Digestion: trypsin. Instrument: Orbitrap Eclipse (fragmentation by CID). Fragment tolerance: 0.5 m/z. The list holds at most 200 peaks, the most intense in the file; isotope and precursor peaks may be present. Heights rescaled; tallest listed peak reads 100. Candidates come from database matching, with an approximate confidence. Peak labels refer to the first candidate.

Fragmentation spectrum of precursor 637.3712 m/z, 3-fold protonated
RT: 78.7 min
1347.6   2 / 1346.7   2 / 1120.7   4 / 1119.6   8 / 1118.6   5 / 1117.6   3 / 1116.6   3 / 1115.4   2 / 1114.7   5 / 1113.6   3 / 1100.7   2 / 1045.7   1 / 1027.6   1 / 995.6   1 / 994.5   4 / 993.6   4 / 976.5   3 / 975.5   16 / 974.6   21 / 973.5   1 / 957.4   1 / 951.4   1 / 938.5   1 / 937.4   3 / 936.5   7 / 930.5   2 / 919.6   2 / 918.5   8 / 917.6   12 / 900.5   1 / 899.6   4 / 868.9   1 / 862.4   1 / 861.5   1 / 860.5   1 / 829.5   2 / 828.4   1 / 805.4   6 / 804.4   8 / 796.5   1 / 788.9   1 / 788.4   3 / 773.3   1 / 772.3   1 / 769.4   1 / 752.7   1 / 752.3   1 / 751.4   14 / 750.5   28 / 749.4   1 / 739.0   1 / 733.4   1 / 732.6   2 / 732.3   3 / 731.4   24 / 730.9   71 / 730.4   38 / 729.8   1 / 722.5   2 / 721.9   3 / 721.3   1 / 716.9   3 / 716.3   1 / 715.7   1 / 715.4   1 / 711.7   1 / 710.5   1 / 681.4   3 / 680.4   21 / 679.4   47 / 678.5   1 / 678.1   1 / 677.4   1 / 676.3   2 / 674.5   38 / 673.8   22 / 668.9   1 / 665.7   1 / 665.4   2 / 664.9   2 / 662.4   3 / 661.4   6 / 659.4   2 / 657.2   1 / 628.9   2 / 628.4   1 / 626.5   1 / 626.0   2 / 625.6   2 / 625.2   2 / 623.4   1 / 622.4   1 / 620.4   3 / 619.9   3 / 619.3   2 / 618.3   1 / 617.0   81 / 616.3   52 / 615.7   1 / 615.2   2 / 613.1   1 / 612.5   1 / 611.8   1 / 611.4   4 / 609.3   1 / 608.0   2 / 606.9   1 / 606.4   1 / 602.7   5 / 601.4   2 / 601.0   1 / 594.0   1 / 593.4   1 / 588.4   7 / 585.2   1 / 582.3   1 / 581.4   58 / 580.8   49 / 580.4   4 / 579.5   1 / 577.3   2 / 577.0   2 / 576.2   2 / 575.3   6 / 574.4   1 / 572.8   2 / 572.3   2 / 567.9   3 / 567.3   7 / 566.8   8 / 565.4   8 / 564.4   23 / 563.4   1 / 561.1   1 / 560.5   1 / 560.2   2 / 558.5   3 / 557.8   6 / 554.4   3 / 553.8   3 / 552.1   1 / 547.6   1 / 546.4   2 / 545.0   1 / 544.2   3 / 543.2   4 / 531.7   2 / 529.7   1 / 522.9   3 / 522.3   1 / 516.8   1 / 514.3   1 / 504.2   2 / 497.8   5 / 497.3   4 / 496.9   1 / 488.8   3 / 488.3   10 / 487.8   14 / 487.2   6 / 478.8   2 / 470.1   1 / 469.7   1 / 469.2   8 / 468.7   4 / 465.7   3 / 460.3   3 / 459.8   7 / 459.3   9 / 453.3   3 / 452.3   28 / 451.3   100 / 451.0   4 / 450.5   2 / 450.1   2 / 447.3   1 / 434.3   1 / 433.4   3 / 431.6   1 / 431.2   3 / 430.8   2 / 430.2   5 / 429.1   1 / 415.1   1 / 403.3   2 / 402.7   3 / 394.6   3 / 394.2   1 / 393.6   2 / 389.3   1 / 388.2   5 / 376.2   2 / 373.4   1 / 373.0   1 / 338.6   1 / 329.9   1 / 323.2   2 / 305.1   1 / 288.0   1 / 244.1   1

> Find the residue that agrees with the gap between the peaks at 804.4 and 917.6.
Between the peaks lies a gap of 113.2, matching leucine or isoleucine (L/I), for which the residue mass is 113.1.

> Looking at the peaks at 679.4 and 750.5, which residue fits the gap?
The residue mass of alanine (A) is 71.0, which matches the gap of 71.1.

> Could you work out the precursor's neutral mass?
The expression (m/z − 1.00728) × 3 evaluates to 1909.092 Da.

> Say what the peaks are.
451.3 y1 +K(+304.21) | 564.4 y2 +L | 679.4 y3 +D | 750.5 y4 +A | 936.5 y5 +W | 469.2 y5++ | 993.6 y6 +G | 497.3 y6++ | 553.8 y7++ +L | 575.3 b3 +(+304.21)-QAA | 804.4 b5 +TQ | 917.6 b6 +L | 459.3 b6++ | 974.6 b7 +G | 487.8 b7++ | 580.8 b8++ +W | 616.3 b9++ +A | 1346.7 b10 +D | 673.8 b10++ | 730.4 b11++ +L | 661.4 y3-H2O | 487.2 b2-NH3 | 452.3 y1 13C | 565.4 y2 13C | 576.2 b3 13C | 680.4 y3 13C | 751.4 y4 13C | 937.4 y5 13C | 975.5 b7 13C

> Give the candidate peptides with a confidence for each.
(+304.21)-QAATQLGWADLK(+304.21) (99%)

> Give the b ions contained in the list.
b3, b5, b6, b7, b8, b9, b10 and b11.

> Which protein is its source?
Aminopeptidase (KY5_1803c, A0A291Q4Z8), residues 334 to 345.

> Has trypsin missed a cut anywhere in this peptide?
Zero.